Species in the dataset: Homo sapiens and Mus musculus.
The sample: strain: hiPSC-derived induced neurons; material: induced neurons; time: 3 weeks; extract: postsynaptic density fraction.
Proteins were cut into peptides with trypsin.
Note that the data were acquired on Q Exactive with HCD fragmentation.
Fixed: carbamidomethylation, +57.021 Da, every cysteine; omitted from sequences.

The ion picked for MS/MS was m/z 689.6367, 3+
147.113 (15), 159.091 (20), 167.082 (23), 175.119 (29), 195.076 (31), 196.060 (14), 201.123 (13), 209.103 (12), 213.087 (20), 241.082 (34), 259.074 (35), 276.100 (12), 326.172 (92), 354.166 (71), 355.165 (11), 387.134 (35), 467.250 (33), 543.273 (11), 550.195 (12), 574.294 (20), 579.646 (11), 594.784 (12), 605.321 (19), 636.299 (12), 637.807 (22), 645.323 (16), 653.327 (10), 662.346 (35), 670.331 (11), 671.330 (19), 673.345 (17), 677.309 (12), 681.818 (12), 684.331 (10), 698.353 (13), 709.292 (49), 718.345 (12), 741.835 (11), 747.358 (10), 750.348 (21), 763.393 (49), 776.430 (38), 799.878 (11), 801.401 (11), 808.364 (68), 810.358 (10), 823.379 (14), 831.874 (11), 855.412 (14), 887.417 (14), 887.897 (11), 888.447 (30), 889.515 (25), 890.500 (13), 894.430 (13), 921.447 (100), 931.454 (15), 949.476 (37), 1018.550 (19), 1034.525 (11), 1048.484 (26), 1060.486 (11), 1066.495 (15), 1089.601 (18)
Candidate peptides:
1. EM(+15.99)QYFM(+15.99)QQWTGTNKDK [fairly confident]
PTMs: oxidation on M2 and oxidation on M6; Calculated monoisotopic mass: 2065.8874 Da; Mass error: +0.4 ppm; Matched intensity: 27%; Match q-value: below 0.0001
Assigned peaks:
147.113: y1+
159.091: immonium W
213.087: b2-CH4SO+
259.074: b2-H2O+
387.134: b3-H2O+
550.195: b4-H2O+
594.784: y10-NH3++
605.321: y5+
645.323: y6-NH3+
662.346: y6+
741.835: y12-NH3++
750.348: y12++
763.393: y7+
799.878: y13-CH4SO++
823.379: y13-NH3++
831.874: y13++
931.454: y8-H2O+
949.476: y8+
1060.486: y9-NH3+